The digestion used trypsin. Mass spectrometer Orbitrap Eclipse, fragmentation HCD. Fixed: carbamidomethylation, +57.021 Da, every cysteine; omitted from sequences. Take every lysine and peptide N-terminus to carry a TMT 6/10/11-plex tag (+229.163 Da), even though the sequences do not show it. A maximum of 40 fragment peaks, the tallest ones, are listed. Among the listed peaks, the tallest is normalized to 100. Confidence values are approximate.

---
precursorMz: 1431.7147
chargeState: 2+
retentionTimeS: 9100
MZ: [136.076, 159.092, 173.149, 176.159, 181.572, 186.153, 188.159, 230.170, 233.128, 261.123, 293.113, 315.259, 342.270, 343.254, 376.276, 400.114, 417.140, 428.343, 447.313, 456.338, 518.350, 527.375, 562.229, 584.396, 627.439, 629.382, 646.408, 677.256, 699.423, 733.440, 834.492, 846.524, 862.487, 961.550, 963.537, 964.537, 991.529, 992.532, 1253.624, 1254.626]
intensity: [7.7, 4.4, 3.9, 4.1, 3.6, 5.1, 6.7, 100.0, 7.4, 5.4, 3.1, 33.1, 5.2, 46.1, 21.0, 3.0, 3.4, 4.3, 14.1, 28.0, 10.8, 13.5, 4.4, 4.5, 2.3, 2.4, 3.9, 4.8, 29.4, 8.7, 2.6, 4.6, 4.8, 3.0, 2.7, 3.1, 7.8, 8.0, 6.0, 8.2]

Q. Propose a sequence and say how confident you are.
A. ILAGDYEFDSPYWDDISQAAK
Confidence: high

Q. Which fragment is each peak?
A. 136.076: imm(Y), 159.092: imm(W), 230.170: whole tag, 233.128: int PY-CO, 261.123: int PY, 293.113: int YE, 315.259: a(1), 343.254: b(1), 376.276: y(1), 417.140: int WDD, 428.343: a(2), 447.313: y(2), 456.338: b(2), 518.350: y(3), 527.375: b(3), 562.229: int PYWD, 584.396: b(4), 629.382: y(4)-NH3, 646.408: y(4), 677.256: int PYWDD, 699.423: b(5), 733.440: y(5), 834.492: a(6), 846.524: y(6), 862.487: b(6), 961.550: y(7), 963.537: a(7), 964.537: a(7) 13C, 991.529: b(7), 992.532: b(7) 13C, 1253.624: b(9), 1254.626: b(9) 13C

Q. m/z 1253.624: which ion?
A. m/z 1253.624 = b(9); the first 9 residues (ILAGDYEFD), charge 1+.